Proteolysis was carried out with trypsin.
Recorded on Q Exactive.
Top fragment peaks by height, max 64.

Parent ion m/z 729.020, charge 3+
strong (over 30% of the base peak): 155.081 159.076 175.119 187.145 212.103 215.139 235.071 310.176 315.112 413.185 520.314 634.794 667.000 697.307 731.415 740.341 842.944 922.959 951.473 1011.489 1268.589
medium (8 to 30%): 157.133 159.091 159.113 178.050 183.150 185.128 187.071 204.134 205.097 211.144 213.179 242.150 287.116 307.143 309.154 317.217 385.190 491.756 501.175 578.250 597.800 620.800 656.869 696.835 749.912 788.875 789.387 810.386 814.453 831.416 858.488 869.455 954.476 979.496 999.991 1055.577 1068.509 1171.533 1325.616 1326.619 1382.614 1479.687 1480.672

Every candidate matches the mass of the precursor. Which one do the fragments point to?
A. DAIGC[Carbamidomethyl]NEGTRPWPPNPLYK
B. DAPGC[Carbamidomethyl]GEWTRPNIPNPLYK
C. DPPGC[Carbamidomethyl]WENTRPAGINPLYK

DAPGC[Carbamidomethyl]GEWTRPNIPNPLYK, listed as B. Matched b and y ions: 6 for A, 12 for B and 2 for C.

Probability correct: 0.99
Fragment matches: {"a2": 159.076, "immonium W": 159.091, "b2": 187.071, "internal-PNP": 309.154, "y2": 310.176, "internal-PGC[Carbamidomethyl]": 315.112, "b5": 501.175, "y4": 520.314, "y11++": 656.869, "y17+++": 667.000, "y6": 731.415, "y12++": 749.912, "y14++": 842.944, "y15++": 922.959, "y16++": 951.473, "y17++": 999.991, "y9": 1055.577}